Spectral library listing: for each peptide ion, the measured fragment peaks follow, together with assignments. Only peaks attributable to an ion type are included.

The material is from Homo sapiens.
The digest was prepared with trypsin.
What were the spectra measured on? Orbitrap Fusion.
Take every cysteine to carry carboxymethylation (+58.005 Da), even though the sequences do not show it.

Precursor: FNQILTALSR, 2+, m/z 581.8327
MZ 120.081 i 0.589 annotation Imm-F
MZ 175.119 i 0.172 annotation y1
MZ 197.129 i 0.077 annotation int LT-H2O
MZ 201.123 i 0.039 annotation int LS
MZ 214.155 i 0.061 annotation int QI-CO
MZ 215.140 i 0.104 annotation int LT
MZ 242.152 i 0.046 annotation int QI
MZ 243.110 i 0.084 annotation int NQ
MZ 245.094 i 0.067 annotation b2-NH3
MZ 262.120 i 0.249 annotation b2
MZ 262.150 i 0.076 annotation y2
MZ 356.194 i 0.041 annotation int NQI
MZ 373.153 i 0.092 annotation b3-NH3
MZ 390.180 i 0.277 annotation b3
MZ 442.274 i 0.126 annotation y8-H2O²⁺
MZ 446.274 i 0.137 annotation y4
MZ 486.233 i 0.045 annotation b4-NH3
MZ 547.323 i 0.424 annotation y5
MZ 660.408 i 1.000 annotation y6
MZ 773.492 i 0.509 annotation y7
MZ 884.524 i 0.073 annotation y8-NH3
MZ 901.551 i 0.329 annotation y8
ID confidence: 99%